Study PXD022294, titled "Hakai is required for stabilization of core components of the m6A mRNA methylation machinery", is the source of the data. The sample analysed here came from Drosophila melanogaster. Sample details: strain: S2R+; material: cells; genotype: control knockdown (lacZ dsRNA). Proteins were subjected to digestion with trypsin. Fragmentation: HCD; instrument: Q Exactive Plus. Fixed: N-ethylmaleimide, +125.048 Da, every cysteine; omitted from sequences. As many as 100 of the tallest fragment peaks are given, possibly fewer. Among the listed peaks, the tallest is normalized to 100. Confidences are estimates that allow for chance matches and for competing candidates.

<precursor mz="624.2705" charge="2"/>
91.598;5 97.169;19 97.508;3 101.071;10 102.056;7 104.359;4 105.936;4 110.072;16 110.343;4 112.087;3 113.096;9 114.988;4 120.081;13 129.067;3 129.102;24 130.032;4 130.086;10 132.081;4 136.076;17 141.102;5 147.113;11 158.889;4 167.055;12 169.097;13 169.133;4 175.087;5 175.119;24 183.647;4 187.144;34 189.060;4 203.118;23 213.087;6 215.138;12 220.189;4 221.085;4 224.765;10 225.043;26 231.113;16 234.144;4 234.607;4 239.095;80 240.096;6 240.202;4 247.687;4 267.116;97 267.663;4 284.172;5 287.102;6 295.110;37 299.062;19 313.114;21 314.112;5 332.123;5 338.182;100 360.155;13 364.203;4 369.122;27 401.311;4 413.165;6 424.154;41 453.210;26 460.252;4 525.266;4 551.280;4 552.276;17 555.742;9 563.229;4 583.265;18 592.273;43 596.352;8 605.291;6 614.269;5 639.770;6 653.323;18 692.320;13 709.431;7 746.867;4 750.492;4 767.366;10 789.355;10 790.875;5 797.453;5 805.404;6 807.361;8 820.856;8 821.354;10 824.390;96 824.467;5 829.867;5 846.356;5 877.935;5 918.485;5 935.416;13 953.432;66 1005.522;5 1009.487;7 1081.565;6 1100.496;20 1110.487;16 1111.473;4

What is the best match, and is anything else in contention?
1) M[Oxidation]FEGNTVDYR, probability 99%

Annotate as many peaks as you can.
102.056 immonium E; 112.087 immonium R-NH3; 120.081 immonium F; 136.076 immonium Y; 175.119 y1+; 231.113 b2-CH4SO+; 267.116 a2+; 295.110 b2+; 338.182 y2+; 360.155 b3-CH4SO+; 424.154 b3+; 453.210 y3+; 552.276 y4+; 592.273 p-CH4SO++; 653.323 y5+; 767.366 y6+; 807.361 y7-NH3+; 824.390 y7+; 935.416 y8-H2O+; 953.432 y8+; 1100.496 y9+

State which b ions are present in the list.
b2 and b3.

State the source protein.
Protein purity of essence (poe, Q9VLT5), residues 4162 to 4171.